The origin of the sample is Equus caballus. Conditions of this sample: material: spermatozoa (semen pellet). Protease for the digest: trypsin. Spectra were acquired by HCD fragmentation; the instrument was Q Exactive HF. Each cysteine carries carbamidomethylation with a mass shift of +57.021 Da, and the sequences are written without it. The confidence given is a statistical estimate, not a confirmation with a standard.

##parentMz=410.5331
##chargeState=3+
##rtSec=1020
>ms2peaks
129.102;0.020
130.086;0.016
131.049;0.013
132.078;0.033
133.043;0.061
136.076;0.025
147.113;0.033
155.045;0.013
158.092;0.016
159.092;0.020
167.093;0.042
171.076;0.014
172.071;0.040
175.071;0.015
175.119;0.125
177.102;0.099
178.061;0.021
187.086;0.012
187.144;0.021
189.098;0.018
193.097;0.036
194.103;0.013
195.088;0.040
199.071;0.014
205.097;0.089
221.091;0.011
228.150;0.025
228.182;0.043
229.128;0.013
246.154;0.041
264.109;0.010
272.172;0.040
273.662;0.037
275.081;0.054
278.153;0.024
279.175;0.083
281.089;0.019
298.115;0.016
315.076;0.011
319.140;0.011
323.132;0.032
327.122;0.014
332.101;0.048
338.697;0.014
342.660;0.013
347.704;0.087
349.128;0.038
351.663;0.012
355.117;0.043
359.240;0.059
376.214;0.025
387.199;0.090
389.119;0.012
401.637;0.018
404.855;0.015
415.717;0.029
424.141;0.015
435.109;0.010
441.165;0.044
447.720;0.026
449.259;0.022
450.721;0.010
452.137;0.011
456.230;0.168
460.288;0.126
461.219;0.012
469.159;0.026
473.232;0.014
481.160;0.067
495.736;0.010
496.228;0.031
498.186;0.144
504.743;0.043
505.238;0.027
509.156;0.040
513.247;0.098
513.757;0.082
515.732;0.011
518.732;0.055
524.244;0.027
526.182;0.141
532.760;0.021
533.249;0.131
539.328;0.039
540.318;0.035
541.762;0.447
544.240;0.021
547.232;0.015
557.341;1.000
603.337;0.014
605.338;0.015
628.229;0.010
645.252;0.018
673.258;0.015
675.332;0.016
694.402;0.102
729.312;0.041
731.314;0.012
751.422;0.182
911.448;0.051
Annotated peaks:
ion	m/z
y1+	175.12
y2+	246.15
y3+	359.24
y4+	460.29
y5+	557.34
y5++	279.18
y6+	694.40
y6++	347.70
y7+	751.42
y7++	376.21
y8+	911.45
y8++	456.23
y9++	513.25
y10++	541.76
b2+	205.10
b3+	319.14
b6+	673.26
y1-NH3+	158.09
y2-NH3+	229.13
y5-H2O+	539.33
y5-NH3+	540.32
y6-H2O++	338.70
y8-NH3++	447.72
y9-NH3++	504.74
y10-H2O++	532.76
y10-NH3++	533.25
b2-H2O+	187.09
a2+	177.10
a6+	645.25
parent-NH3+++	404.86
int(GH-CO)	167.09
int(GN)	172.07
int(GH)	195.09
int(NC)	275.08
int(GNC)	332.10
int(CGH)	355.12
int(NCGH)	469.16
imm. C(cam)	133.04
Possible identities: {"FGNCGHPTLAR": "almost certain"}
Formula: C52H80N18O15S | Matched intensity: 67% | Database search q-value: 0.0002 | Protein's organism: Equus caballus | Neutral mass: 1228.577 Da | Order taken from the database: none